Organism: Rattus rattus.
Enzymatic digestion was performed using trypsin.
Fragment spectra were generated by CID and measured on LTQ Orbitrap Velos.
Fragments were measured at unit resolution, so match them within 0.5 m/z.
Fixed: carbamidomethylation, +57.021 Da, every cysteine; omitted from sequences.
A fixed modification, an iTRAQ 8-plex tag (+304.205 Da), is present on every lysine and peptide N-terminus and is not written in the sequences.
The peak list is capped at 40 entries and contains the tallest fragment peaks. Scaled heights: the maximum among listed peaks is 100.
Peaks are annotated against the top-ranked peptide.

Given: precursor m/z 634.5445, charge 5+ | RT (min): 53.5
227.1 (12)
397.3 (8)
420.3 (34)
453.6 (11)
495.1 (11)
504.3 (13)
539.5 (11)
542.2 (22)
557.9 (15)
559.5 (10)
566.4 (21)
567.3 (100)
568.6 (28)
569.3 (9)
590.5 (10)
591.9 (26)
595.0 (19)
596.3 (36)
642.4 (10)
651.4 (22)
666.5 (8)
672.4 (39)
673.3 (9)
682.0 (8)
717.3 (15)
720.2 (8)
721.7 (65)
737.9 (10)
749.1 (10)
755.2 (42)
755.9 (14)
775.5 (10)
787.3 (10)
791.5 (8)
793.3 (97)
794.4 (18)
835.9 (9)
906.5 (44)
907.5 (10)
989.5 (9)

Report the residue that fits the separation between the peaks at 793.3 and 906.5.
The step is 113.2; leucine or isoleucine (L/I) has residue mass 113.1 and matches it.

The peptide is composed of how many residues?
Residue count: 19.

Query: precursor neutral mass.
3167.686 Da, which is the difference m/z − 1.00728 multiplied by 5.

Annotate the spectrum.
y7++ at 591.9, y10+++ +DGK at 596.3, y12+++ +EV at 672.4, y13+++ +M(ox) at 721.7, y14+++ +T at 755.2, b1 +D at 420.3, b2 +F at 567.3, b4 +PE at 793.3, b5 +L at 906.5, y12-H2O+++ at 666.5, b4-H2O at 775.5, b6-H2O at 989.5, a2 at 539.5, b4 isotope at 794.4, b5 isotope at 907.5

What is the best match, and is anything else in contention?
DFPELTM(ox)EVDGKVESIM(ox)KR (prob. 0.99)